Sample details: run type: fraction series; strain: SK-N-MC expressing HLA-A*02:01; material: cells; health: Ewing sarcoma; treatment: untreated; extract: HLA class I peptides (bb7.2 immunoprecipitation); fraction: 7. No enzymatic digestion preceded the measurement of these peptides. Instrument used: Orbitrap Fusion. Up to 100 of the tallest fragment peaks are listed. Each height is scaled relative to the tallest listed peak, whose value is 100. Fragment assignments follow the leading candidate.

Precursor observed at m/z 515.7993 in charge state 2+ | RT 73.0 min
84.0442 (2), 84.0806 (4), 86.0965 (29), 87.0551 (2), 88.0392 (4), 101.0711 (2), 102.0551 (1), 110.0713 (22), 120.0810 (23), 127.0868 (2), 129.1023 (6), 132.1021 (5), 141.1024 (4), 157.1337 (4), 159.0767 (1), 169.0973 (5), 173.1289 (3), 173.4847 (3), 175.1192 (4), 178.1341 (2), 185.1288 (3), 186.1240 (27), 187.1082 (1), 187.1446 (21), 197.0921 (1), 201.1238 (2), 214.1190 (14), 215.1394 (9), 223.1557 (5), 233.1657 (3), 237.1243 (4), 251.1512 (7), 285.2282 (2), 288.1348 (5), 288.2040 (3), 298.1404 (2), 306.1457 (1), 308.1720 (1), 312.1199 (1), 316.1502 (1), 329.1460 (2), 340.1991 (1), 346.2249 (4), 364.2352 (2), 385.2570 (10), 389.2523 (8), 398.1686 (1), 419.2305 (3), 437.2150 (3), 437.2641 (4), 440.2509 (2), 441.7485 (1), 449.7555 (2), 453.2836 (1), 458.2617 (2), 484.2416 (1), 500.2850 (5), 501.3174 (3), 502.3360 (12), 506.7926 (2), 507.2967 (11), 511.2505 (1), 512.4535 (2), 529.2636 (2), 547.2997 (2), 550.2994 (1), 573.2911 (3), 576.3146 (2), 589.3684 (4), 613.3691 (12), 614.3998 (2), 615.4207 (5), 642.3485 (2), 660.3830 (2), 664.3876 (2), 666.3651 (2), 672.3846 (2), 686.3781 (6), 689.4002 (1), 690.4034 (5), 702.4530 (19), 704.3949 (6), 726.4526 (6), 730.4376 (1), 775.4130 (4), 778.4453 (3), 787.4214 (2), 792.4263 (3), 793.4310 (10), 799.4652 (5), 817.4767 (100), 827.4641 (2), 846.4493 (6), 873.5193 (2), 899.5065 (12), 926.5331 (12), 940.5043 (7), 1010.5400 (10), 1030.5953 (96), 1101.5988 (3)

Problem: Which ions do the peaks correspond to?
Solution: y1 +L 132.1021, y2 +R 288.2040, y3 +T 389.2523, y4 +I 502.3360, y5 +L 615.4207, y6 +S 702.4530, y7 +D 817.4767, b2 +NV 214.1190, b3 +D 329.1460, b5 +SL 529.2636, b6 +I 642.3485, y7-H2O 799.4652, b2-NH3 197.0921, b3-NH3 312.1199, b4-H2O 398.1686, b5-H2O 511.2505, a1 87.0551, a2 186.1240, prec-H2O²⁺ 506.7926, prec 1030.5953, internal DSL-H2O 298.1404, internal DSL 316.1502, Imm-L/I 86.0965, Imm-D 88.0392

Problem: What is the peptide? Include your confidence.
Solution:
#1 NVDSLITRL: very high

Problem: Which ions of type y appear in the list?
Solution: y1, y2, y3, y4, y5, y6 and y7.